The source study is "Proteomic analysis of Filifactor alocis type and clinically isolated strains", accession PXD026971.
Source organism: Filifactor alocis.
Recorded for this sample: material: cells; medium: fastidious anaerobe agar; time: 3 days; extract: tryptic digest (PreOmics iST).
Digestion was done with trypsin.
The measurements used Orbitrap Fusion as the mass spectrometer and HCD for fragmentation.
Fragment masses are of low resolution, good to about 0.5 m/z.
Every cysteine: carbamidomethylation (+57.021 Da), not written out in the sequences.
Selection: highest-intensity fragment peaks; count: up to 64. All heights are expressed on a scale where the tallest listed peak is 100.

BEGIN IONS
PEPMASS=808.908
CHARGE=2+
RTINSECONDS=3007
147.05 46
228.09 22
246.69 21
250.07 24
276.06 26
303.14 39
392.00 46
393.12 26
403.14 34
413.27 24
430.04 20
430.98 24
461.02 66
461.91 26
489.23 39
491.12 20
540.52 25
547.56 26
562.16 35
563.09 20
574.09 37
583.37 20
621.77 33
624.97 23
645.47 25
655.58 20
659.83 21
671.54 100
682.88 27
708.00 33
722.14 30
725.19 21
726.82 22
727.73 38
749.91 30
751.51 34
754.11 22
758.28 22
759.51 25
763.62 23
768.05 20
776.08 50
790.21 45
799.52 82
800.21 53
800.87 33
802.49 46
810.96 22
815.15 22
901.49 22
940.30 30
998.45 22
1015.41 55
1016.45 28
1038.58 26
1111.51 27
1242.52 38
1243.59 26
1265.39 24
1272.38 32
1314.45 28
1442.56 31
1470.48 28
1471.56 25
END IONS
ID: CDVNINVVREDGVK - 99%
Modifications: only the fixed ones
Formula: C66H113N21O24S
Monoisotopic mass: 1615.7988 Da
Intensity explained: 39%
Cleavages seen: 8 of 13
Species: Filifactor alocis
Stretches of unproven order: C1-D2, V8-D11, G12-V13
Peaks accounted for:
* 147.05 = y1+
* 303.14 = y3+
* 802.49 = y7+
* 901.49 = y8+
* 1015.41 = y9+
* 1242.52 = y11+
* 621.77 = y11++
* 671.54 = y12++
* 276.06 = b2+
* 489.23 = b4+
* 815.15 = b7+
* 1314.45 = b11+
* 1470.48 = b13+
* 228.09 = y2-H2O+
* 998.45 = y9-NH3+
* 1111.51 = y10-NH3+
* 799.52 = precursor-H2O++
* 800.87 = precursor-NH3++
* 1016.45 = y9+ isotope
* 1243.59 = y11+ isotope
* 1471.56 = b13+ isotope